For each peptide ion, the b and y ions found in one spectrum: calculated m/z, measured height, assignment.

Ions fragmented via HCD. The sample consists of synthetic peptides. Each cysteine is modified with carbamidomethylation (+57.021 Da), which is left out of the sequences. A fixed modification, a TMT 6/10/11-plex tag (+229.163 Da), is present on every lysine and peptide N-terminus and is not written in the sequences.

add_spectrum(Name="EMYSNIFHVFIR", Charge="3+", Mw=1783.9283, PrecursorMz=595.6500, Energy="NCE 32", peakList=[(175.119,21.0,"y1"),(288.203,4.0,"y2"),(336.203,43.0,"y5²⁺"),(359.213,5.0,"b1"),(409.737,22.0,"y6²⁺"),(435.271,31.0,"y3"),(466.279,6.0,"y7²⁺"),(490.253,19.0,"b2"),(534.340,54.0,"y4"),(626.305,18.0,"b8²⁺"),(671.399,86.0,"y5"),(675.839,6.0,"b9²⁺"),(740.349,27.0,"b4"),(818.467,74.0,"y6"),(854.392,100.0,"b5"),(931.551,6.0,"y7"),(967.476,43.0,"b6"),(1045.594,5.0,"y8"),(1114.544,28.0,"b7")])

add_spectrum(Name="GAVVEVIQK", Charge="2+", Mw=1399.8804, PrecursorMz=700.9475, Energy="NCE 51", peakList=[(287.192,52.0,"b1"),(358.229,100.0,"b2"),(376.276,13.0,"y1"),(457.297,77.0,"b3"),(504.334,6.0,"y2"),(556.366,36.0,"b4"),(617.418,3.0,"y3"),(685.408,33.0,"b5"),(784.477,3.0,"b6")])

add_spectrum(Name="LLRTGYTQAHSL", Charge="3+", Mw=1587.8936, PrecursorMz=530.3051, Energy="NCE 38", peakList=[(110.071,100.0,"Imm-H"),(132.102,14.0,"y1"),(219.134,14.0,"y2"),(306.723,4.0,"b3²⁺"),(343.254,5.0,"b1"),(356.193,4.0,"y3"),(385.758,2.0,"b5²⁺"),(427.230,1.0,"y4"),(456.338,3.0,"b2"),(467.290,4.0,"b6²⁺"),(517.813,14.0,"b7²⁺"),(581.843,100.0,"b8²⁺"),(617.361,93.0,"b9²⁺"),(685.891,4.0,"b10²⁺"),(729.407,2.0,"b11²⁺"),(1034.620,2.0,"b7"),(1162.678,2.0,"b8"),(1233.715,3.0,"b9")])

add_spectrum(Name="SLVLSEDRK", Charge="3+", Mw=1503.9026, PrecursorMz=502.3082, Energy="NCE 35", peakList=[(266.692,82.0,"y2²⁺"),(317.202,16.4,"b1"),(324.206,100.0,"y3²⁺"),(376.276,39.4,"y1"),(388.727,1.6,"y4²⁺"),(430.286,41.0,"b2"),(432.243,4.9,"y5²⁺"),(488.785,8.2,"y6²⁺"),(529.355,80.3,"b3"),(532.377,4.9,"y2"),(538.319,11.5,"y7²⁺"),(565.324,11.5,"b8²⁺"),(594.861,16.4,"y8²⁺"),(642.439,39.4,"b4"),(647.404,3.3,"y3"),(729.471,18.0,"b5"),(858.513,21.3,"b6"),(863.478,6.6,"y5"),(973.540,26.2,"b7"),(976.562,8.2,"y6"),(1075.631,1.6,"y7")])

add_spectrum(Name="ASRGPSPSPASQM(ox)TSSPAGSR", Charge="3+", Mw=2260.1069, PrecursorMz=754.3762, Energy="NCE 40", peakList=[(175.119,43.2,"y1"),(244.135,5.4,"y5²⁺"),(262.151,5.4,"y2"),(272.674,16.2,"b3²⁺"),(301.185,2.7,"b4²⁺"),(301.207,10.8,"b1"),(319.172,10.8,"y3"),(349.711,5.4,"b5²⁺"),(388.239,8.1,"b2"),(390.210,8.1,"y4"),(393.227,18.9,"b6²⁺"),(441.753,5.4,"b7²⁺"),(485.269,40.6,"b8²⁺"),(487.262,62.2,"y5"),(533.796,10.8,"b9²⁺"),(544.340,8.1,"b3"),(569.314,45.9,"b10²⁺"),(574.294,35.1,"y6"),(601.362,2.7,"b4"),(612.830,48.7,"b11²⁺"),(646.799,2.7,"y13²⁺"),(661.326,100.0,"y7"),(676.860,70.3,"b12²⁺"),(762.374,78.4,"y8"),(785.447,13.5,"b6"),(800.901,2.7,"b14²⁺"),(844.417,2.7,"b15²⁺"),(909.409,8.1,"y9"),(969.531,24.3,"b8"),(1000.489,2.7,"b19²⁺"),(1037.468,2.7,"y10"),(1124.500,5.4,"y11"),(1137.621,8.1,"b10"),(1224.653,10.8,"b11"),(1292.590,2.7,"y13"),(1352.712,2.7,"b12")])

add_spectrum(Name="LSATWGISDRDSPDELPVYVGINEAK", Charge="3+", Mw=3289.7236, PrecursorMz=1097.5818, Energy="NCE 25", peakList=[(716.375,100.0,"b11²⁺"),(865.931,100.0,"b14²⁺"),(986.994,50.0,"b16²⁺"),(1066.065,50.0,"y17²⁺")])

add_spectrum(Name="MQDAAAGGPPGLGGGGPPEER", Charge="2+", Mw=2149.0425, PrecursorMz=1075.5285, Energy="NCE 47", peakList=[(175.119,39.0,"y1"),(304.162,24.0,"y2"),(361.211,45.0,"b1"),(433.204,1.0,"y3"),(489.269,22.0,"b2"),(530.257,3.0,"y4"),(604.296,100.0,"b3"),(627.310,11.0,"y5"),(675.333,32.0,"b4"),(684.331,5.0,"y6"),(741.353,3.0,"y7"),(746.370,22.0,"b5"),(798.374,3.0,"y8"),(817.408,8.0,"b6"),(855.396,5.0,"y9"),(874.429,10.0,"b7"),(931.451,14.0,"b8"),(968.480,2.0,"y10"),(1025.501,2.0,"y11"),(1122.554,3.0,"y12"),(1219.607,2.0,"y13"),(1276.628,1.0,"y14"),(1333.650,2.0,"y15"),(1404.687,1.0,"y16"),(1546.761,1.0,"y18")])

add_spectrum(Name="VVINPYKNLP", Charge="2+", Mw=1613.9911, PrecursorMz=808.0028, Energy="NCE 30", peakList=[(329.239,19.0,"b1"),(428.307,20.0,"b2"),(541.391,16.0,"b3"),(636.908,13.0,"b7²⁺"),(655.434,18.0,"b4"),(693.929,40.0,"b8²⁺"),(700.456,4.0,"y4"),(750.471,100.0,"b9²⁺"),(863.519,2.0,"y5"),(915.550,2.0,"b6"),(960.572,16.0,"y6"),(1074.615,9.0,"y7"),(1187.699,6.0,"y8"),(1286.767,8.0,"y9"),(1386.851,1.0,"b8")])

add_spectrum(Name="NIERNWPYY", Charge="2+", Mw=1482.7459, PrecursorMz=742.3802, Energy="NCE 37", peakList=[(182.081,16.2,"y1"),(344.213,89.2,"b1"),(345.145,48.7,"y2"),(371.724,81.1,"b4²⁺"),(428.746,78.4,"b5²⁺"),(442.197,70.3,"y3"),(457.297,75.7,"b2"),(521.785,40.6,"b6²⁺"),(570.312,45.9,"b7²⁺"),(586.340,100.0,"b3"),(628.277,16.2,"y4"),(651.843,27.0,"b8²⁺"),(856.484,54.1,"b5"),(898.421,56.7,"y6"),(1027.463,21.6,"y7"),(1042.563,18.9,"b6"),(1139.616,10.8,"b7"),(1140.547,35.1,"y8")])

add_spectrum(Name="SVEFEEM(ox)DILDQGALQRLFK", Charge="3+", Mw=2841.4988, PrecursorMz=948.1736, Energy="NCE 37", peakList=[(317.202,25.0,"b1"),(376.276,24.0,"y1"),(396.768,2.0,"y4²⁺"),(416.271,17.0,"b2"),(517.340,6.0,"y6²⁺"),(523.344,13.0,"y2"),(545.313,32.0,"b3"),(552.858,2.0,"y7²⁺"),(581.369,6.0,"y8²⁺"),(636.428,11.0,"y3"),(645.398,100.0,"y9²⁺"),(692.382,16.0,"b4"),(702.912,6.0,"y10²⁺"),(759.454,7.0,"y11²⁺"),(792.529,1.0,"y4"),(815.996,30.0,"y12²⁺"),(821.424,24.0,"b5"),(873.509,5.0,"y13²⁺"),(950.467,13.0,"b6"),(1161.731,4.0,"y8"),(1212.529,5.0,"b8"),(1289.789,5.0,"y9"),(1404.816,4.0,"y10")])

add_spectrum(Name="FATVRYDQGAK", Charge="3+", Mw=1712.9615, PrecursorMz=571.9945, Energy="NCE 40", peakList=[(224.160,2.0,"y2²⁺"),(376.276,51.0,"y1"),(377.239,28.0,"b1"),(402.750,25.0,"b5²⁺"),(447.313,22.0,"y2"),(448.276,29.0,"b2"),(484.282,4.0,"b6²⁺"),(504.334,62.0,"y3"),(533.796,2.0,"y7²⁺"),(541.795,100.0,"b7²⁺"),(549.323,59.0,"b3"),(583.330,3.0,"y8²⁺"),(605.825,5.0,"b8²⁺"),(632.393,53.0,"y4"),(633.854,7.0,"y9²⁺"),(634.335,8.0,"b9²⁺"),(648.392,23.0,"b4"),(669.372,16.0,"y10²⁺"),(747.420,13.0,"y5"),(910.483,14.0,"y6"),(1082.583,4.0,"b7")])